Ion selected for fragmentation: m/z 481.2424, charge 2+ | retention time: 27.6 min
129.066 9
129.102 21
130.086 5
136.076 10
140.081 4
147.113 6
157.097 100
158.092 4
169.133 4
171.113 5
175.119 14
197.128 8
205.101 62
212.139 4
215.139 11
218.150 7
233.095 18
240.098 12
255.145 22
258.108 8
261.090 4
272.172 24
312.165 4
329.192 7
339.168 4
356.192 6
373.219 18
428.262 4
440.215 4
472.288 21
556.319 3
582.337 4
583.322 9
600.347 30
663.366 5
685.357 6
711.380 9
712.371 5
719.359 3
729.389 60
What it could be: {"TMEQVTPR": "99%"}
Modifications: none
Backbone bonds with an ion: 6 of 7
Measured neutral mass: 960.470 Da
What each peak is: {"y1": 175.119, "y2": 272.172, "y3": 373.219, "y4": 472.288, "y5": 600.347, "y6": 729.389, "b2": 233.095, "y1-NH3": 158.092, "y2-NH3": 255.145, "y3-NH3": 356.192, "y5-H2O": 582.337, "y5-NH3": 583.322, "y6-H2O": 711.380, "a2": 205.101, "EQ-H2O internal": 240.098, "EQ internal": 258.108, "ME internal": 261.090}

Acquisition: Protease for the digest: trypsin. Measured on Q Exactive.